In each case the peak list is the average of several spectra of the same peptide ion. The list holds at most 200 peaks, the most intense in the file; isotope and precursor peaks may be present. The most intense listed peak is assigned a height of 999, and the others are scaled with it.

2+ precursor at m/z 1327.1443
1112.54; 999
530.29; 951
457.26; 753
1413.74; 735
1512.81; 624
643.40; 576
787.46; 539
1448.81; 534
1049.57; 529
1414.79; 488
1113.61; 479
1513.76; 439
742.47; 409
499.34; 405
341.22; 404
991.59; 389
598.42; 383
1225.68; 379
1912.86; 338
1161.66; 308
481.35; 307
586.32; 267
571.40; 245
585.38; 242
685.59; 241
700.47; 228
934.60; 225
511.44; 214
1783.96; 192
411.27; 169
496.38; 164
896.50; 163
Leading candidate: WDEVLVGATAVVSTLGGFGNEEQM(+15.99)K - highly likely, 90%
Explained intensity: 47%
Peak labels:
* 530.29 = b(4)
* 643.40 = b(5)
* 742.47 = b(6)
* 1112.54 = y(10)
* 1113.61 = y(10) isotope
* 1225.68 = y(11)
* 1413.74 = y(13)
* 1414.79 = y(13) isotope
* 1512.81 = y(14)
* 1513.76 = y(14) isotope
* 1783.96 = y(17)

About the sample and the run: This one is from Zea mays. Fragmentation was done with HCD. Expect fragment mass errors of up to 0.5 m/z.